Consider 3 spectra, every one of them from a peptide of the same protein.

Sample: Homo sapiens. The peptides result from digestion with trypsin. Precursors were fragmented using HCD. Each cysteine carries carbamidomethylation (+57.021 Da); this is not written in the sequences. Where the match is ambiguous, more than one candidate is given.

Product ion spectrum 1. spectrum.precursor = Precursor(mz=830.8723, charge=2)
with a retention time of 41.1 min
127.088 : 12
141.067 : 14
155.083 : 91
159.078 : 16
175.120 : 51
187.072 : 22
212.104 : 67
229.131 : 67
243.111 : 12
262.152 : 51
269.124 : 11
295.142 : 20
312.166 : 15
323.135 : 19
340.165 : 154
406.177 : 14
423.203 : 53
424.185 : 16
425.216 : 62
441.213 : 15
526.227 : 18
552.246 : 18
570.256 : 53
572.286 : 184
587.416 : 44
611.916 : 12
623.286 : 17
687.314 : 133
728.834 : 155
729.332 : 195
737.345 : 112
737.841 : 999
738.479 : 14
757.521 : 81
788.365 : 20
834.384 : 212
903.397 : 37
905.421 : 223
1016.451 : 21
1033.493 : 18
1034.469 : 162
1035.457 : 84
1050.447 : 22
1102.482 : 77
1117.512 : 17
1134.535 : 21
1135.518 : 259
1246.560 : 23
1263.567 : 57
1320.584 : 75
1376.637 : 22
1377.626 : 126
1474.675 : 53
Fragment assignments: y13++ (737.84), y9+ (1135.52), y7+ (905.42), y6+ (834.38), y13-NH3++ (729.33), y4+ (572.29), y8+ (1034.47), y13-H2O++ (728.83), int. PGGQ (340.17), y5+ (687.31), y12+ (1377.63), int. PG (155.08), y11+ (1320.58), int. PGG (212.10), y3+ (425.22), y10+ (1263.57), y13+ (1474.68), int. PGGQTQ[Deamidated] (570.26), y1+ (175.12), y2+ (262.15), y10-NH3+ (1246.56), b2+ (187.07), y8-H2O+ (1016.45), b4-H2O+ (323.14), b6+ (526.23), y9-H2O+ (1117.51), y10-H2O++ (623.29), a2+ (159.08), int. PGGQT (441.21), int. GGQ (243.11), int. PG-CO (127.09)
Call: GEPGGQTQ[Deamidated]AFDFYSR
Estimated confidence: 99%

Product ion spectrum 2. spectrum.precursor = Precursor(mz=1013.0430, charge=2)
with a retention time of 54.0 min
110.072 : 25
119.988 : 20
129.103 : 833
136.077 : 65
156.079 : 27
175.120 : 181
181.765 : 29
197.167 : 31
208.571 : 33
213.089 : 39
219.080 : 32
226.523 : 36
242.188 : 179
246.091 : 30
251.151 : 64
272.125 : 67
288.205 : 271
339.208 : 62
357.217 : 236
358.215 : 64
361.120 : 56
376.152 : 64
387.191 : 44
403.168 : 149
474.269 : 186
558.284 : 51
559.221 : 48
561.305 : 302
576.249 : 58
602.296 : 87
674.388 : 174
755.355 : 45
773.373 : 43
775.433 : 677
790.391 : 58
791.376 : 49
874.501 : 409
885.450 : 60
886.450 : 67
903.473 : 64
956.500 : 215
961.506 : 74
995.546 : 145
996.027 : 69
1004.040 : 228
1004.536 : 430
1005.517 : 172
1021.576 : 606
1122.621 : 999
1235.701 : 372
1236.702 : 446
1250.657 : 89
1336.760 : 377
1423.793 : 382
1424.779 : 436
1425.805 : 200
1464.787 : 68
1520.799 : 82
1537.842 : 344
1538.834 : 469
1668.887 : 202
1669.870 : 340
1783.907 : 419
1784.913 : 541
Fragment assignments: y10+ (1122.62), y7+ (775.43), y9+ (1021.58), y16+ M+1 (1784.91), y14+ M+1 (1538.83), y11+ M+1 (1236.70), p-NH3++ (1004.54), y16+ (1783.91), y8+ (874.50), y13+ (1423.79), y12+ (1336.76), y11+ (1235.70), y14+ (1537.84), y5+ (561.31), y2+ (288.21), b3+ (357.22), p-H2O++ (1004.04), y17++ (956.50), y15+ (1668.89), y4+ (474.27), y1+ (175.12), b2+ (242.19), y6+ (674.39), b11+ (1250.66), b5+ (602.30), y14-NH3+ (1520.80), b13+ (1464.79), b8-NH3+ (886.45), b8+ (903.47), b3-H2O+ (339.21), b8-H2O+ (885.45), b7+ (790.39), int. N[Deamidated]MN (361.12), int. LSGE (387.19), int. MN (246.09)
Call: IKN[Deamidated]MNSTLTFVTLSGELR
Estimated confidence: 98%

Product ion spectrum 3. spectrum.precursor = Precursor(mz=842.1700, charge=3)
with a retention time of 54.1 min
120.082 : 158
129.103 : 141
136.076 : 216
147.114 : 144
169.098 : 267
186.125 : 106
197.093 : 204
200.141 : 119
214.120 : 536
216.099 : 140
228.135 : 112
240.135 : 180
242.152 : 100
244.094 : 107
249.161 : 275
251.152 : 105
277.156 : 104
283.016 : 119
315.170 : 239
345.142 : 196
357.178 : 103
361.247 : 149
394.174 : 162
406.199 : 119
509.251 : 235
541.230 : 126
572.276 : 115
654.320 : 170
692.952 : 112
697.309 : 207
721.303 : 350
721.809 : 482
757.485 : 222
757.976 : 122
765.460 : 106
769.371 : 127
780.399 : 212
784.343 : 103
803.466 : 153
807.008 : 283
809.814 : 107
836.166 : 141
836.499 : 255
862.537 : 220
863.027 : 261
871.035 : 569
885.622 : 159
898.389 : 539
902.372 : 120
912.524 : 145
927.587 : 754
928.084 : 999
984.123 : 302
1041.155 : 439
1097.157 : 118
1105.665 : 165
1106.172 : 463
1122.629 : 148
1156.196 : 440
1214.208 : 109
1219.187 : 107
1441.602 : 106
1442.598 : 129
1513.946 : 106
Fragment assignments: y17++ M+1 (928.08), y17++ (927.59), y16++ (871.04), b2+ (214.12), y21++ (1156.20), y19++ (1041.16), y18++ (984.12), y15++ (807.01), p-NH3+++ (836.50), b3+ (315.17), y14++ (757.49), y16-NH3++ (862.54), b2-NH3+ (197.09), int. NTE (345.14), b6-NH3+ (654.32), y20++ (1105.67), y8+ (885.62), y3+ (361.25), y1+ (147.11), p-H2O+++ (836.17), y1-H2O+ (129.10), b5-NH3+ (541.23), y20-NH3++ (1097.16), y13++ (692.95), a2+ (186.13), y14+ (1513.95), int. ENL (357.18)
Call: VNTENLLQVENTGKVKGLILTLK
Estimated confidence: 99%

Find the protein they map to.
Phenazine biosynthesis-like domain-containing protein (PBLD, P30039).

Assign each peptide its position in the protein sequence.
IKNMNSTLTFVTLSGELR (94-111), VNTENLLQVENTGKVKGLILTLK (179-201), GEPGGQTQAFDFYSR (202-216).

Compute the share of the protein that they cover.
19% of the sequence (56 out of 288 residues).